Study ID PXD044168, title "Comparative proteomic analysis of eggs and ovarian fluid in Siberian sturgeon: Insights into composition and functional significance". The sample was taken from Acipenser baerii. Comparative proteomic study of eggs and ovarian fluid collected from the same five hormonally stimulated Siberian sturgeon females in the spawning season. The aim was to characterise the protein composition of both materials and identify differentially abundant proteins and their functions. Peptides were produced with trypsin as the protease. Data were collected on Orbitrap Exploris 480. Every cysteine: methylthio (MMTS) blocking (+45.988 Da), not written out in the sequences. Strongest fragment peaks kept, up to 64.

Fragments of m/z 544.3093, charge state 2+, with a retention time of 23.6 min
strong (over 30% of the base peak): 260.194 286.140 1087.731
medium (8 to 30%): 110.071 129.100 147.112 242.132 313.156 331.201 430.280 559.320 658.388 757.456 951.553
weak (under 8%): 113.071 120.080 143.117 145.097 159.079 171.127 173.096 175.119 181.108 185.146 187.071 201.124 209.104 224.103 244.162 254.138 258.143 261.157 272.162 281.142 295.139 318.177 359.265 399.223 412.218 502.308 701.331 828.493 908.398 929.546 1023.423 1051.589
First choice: GTTAVVGALGNK (99%)
Modifications: none
Monoisotopic mass: 1086.6033 Da
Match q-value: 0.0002
Matched peaks:
y7 658.388
y6 559.320
y8 757.456
y1 147.112
b4-H2O 313.156
y9 828.493
y3 318.177
y10 929.546
b2 159.079
b5-H2O 412.218
internal TAV 272.162
y2 261.157